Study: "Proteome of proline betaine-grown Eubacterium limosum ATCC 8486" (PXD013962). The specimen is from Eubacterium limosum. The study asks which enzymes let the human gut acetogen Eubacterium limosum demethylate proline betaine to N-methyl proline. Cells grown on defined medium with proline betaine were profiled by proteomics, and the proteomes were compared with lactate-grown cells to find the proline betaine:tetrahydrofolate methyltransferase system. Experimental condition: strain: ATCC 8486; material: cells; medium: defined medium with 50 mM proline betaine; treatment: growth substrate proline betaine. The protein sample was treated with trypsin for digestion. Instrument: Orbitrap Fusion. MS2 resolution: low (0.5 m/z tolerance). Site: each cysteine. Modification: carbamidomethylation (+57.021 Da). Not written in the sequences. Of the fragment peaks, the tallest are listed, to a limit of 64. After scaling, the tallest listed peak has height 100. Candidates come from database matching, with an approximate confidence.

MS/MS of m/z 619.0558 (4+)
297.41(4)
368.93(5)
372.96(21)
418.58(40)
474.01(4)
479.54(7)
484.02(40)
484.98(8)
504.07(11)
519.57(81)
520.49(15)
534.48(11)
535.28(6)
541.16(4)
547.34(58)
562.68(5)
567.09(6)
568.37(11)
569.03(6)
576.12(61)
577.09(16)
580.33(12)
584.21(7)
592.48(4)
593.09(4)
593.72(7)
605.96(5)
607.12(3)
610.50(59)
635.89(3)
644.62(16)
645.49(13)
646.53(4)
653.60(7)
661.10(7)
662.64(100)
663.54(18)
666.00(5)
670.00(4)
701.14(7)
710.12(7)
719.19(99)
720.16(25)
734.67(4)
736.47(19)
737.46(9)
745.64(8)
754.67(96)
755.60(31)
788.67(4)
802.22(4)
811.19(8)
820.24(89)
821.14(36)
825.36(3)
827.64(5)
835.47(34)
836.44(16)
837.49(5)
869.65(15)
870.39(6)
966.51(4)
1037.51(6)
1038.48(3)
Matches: {"IHIDPCVMALSTENHSFLNFK": "99%"}
Elemental formula: C110H169N29O32S2 | Calculated monoisotopic mass: 2472.1930 Da | Precursor error: +0.4 ppm | Share of listed intensity explained: 66% | Backbone bonds with an ion: 7 of 20 | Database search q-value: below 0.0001 | Protein match: Methylcorrinoid:tetrahydrofolate methyltransferase (mtqA, P0DX08) | Protein's organism: Eubacterium limosum | Measured neutral mass: 2472.194 Da
Ion assignments:
ion	m/z
b7++	418.58
b8++	484.02
y8++	504.07
b9++	519.57
y14+++	547.34
y9++	568.37
b10++	576.12
y15+++	580.33
y11++	662.64
b12++	670.00
y12++	719.19
b13++	734.67
b6	736.47
b6 isotope	737.46
y13++	754.67
y14-H2O++	811.19
y14++	820.24
b7	835.47
b7 isotope	836.44
y15++	869.65
b8	966.51
b9	1037.51
b9 isotope	1038.48